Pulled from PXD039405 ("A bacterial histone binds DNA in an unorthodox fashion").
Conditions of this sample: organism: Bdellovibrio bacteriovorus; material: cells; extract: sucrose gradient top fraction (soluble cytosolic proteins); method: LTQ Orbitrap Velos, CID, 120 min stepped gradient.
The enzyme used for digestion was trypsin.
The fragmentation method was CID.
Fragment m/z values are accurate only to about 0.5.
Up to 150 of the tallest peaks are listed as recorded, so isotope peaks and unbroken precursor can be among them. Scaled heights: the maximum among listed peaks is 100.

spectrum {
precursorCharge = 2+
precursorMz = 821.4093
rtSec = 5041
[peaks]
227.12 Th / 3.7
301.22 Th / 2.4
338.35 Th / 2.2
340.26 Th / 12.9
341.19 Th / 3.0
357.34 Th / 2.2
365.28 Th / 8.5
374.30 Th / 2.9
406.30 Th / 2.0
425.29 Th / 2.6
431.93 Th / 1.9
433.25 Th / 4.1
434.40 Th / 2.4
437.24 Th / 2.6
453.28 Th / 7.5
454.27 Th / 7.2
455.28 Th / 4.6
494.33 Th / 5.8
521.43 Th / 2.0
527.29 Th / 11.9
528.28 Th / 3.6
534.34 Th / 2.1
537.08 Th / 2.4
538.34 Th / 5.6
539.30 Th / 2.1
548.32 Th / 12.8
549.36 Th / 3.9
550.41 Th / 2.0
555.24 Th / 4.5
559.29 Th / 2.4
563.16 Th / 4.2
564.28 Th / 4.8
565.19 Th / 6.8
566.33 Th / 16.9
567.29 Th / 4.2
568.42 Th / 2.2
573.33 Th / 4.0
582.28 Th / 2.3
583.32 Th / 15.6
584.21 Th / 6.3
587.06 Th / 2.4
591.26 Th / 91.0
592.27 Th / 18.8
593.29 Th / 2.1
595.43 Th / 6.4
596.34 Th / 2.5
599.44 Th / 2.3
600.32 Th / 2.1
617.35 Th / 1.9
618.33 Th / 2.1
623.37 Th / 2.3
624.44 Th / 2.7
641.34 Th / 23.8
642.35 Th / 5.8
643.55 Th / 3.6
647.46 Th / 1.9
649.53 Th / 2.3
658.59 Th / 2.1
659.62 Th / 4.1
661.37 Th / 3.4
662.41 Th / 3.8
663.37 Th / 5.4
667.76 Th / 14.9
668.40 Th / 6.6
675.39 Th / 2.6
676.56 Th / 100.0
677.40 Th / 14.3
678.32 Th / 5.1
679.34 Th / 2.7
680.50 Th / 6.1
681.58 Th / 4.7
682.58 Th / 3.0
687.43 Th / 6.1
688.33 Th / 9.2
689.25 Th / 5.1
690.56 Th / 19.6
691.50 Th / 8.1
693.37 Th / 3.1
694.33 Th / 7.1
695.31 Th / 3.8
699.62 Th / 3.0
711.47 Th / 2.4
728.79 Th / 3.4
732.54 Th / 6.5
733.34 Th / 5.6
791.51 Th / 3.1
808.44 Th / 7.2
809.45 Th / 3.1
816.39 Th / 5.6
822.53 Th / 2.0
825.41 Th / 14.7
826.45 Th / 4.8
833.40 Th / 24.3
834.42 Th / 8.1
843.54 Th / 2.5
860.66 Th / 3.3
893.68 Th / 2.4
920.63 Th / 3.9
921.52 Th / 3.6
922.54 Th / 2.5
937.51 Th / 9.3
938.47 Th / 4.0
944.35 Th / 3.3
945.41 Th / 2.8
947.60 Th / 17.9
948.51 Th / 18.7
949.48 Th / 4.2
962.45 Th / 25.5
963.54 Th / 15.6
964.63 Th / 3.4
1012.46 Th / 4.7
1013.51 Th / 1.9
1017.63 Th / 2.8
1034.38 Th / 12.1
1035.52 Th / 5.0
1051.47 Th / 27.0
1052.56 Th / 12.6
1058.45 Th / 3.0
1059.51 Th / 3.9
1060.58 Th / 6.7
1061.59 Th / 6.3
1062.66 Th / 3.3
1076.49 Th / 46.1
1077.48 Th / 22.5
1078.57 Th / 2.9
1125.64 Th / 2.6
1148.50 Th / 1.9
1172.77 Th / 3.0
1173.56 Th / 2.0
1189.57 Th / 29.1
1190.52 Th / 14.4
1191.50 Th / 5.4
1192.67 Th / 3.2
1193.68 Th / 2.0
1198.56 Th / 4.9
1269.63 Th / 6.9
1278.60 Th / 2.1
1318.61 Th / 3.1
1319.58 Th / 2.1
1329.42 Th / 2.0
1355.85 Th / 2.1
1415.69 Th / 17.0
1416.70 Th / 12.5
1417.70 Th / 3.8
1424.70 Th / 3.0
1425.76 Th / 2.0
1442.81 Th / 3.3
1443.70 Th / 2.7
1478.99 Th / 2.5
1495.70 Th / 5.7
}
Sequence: ILPELNEQNPEM(ox)AK
Probability correct: 99%
Molecular formula: C70H116N18O25S
Cleavages seen: 12 of 13
Taxon: Bdellovibrio bacteriovorus
Ion assignments: 591.26 (y5); 1076.49 (y9); 1189.57 (y10); 1051.47 (b9); 962.45 (y8); 833.40 (y7); 1077.48 (y9+i); 592.27 (y5+i); 1415.69 (y12); 566.33 (b5); 963.54 (y8+i); 1190.52 (y10+i); 548.32 (b5-18); 1052.56 (b9+i); 1416.70 (y12+i); 937.51 (b8); 688.33 (y6-17); 365.28 (y3); 834.42 (y7+i); 453.28 (b4); 680.50 (b6); 494.33 (y4); 1495.70 (b13); 816.39 (y7-17); 538.34 (a5); 663.37 (b6-17); 689.25 (y6-17+i); 567.29 (b5+i); 938.47 (b8+i); 573.33 (y5-18); 549.36 (b5-18+i); 662.41 (b6-18); 227.12 (b2); 791.51 (b7-18); 1318.61 (y11); 1424.70 (b12); 1058.45 (y9-18); 425.29 (a4); 1319.58 (y11+i); 1425.76 (b12+i)